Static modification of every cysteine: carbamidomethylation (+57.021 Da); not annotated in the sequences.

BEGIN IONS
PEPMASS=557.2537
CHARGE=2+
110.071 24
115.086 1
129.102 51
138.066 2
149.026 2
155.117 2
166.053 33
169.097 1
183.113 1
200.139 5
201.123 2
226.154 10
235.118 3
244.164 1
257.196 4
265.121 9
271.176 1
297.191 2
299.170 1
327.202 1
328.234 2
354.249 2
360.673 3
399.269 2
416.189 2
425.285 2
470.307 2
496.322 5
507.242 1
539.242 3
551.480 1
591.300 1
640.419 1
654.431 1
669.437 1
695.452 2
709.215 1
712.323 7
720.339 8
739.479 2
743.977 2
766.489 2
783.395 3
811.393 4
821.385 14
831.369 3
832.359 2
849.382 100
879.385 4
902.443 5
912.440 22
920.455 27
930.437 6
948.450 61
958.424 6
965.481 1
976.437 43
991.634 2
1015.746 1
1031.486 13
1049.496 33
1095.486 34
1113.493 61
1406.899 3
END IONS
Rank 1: HPREAEEVM[Oxidation]
P(correct): 0.99
Alternative assignments: none found
PTMs: oxidation on M9 | Chemical formula: C45H72N14O17S | Precursor mass error: +0.7 ppm | Explained intensity: 67% | Bonds covered: 6 of 8 | Protein match: Ribonucleases P/MRP protein subunit POP1 (POP1, Q99575) | Residues: 765-773 | Precursor neutral mass: 1112.493 Da
Explained peaks: imm. H 110.071 | y1 166.053 | y2-CH4SO 201.123 | b2 235.118 | y2 265.121 | b6(2+) 360.673 | b7-H2O(2+) 416.189 | b5 591.300 | internal-PREAEE 712.323 | b6 720.339 | a7 821.385 | b7-H2O 831.369 | b7-NH3 832.359 | b7 849.382 | y7 879.385 | y8-CH4SO 912.440 | a8 920.455 | b8-H2O 930.437 | b8 948.450 | y8-H2O 958.424 | y8 976.437 | parent 1113.493

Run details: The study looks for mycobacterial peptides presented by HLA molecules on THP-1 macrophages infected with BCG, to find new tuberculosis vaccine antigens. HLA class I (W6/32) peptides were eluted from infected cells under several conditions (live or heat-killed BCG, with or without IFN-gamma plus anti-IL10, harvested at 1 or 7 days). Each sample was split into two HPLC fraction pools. There was no protease digestion in this experiment. Instrument used: Orbitrap Fusion Lumos.